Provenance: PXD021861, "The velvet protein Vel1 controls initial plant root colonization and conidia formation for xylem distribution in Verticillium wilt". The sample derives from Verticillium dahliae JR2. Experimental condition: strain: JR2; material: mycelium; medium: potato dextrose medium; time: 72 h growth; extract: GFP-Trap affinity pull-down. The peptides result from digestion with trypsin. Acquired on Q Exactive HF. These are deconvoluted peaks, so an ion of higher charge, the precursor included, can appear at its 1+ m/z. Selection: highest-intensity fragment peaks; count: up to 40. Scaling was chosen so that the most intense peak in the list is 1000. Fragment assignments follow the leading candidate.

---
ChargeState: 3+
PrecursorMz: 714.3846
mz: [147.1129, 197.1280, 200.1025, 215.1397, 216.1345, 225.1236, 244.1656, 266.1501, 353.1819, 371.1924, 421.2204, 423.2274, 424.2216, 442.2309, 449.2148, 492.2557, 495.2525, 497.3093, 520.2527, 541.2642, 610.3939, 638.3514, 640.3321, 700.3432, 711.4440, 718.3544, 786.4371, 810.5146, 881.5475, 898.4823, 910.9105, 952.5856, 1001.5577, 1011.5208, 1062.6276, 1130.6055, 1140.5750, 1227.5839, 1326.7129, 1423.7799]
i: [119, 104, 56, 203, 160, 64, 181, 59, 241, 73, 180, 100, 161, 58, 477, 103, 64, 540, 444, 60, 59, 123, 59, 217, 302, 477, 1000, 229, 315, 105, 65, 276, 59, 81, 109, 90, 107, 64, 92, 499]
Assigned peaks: 147.1129 is y1 +K, 786.4371 is y7, 1001.5577 is y9 +SK, 1130.6055 is y10 +E, 1326.7129 is y12 +PV, 1423.7799 is y13 +P, 449.2148 is b4, 520.2527 is b5 +A, 718.3544 is b7 +PT, 1011.5208 is b10 +PPV, 1140.5750 is b11 +E, 1227.5839 is b12 +S, 700.3432 is b7-H2O, 421.2204 is a4, 492.2557 is a5, 197.1280 is internal PV, 216.1345 is internal SK, 423.2274 is internal PPVE, 442.2309 is internal ESKP, 541.2642 is internal PSVEQ, 638.3514 is internal PPVESK, 640.3321 is internal PSVEQV
Interpretation: [Gln->pyro-Glu]-QTVHAPTPPVESKPSVEQVK
Estimated probability: 90%
PTMs: cyclisation to pyroglutamate on the N-terminus
Molecular formula: C95H153N25O31
Calculated monoisotopic mass: 2140.1164 Da
Cleavages seen: 9 of 19
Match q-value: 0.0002
Neutral mass: 2140.132 Da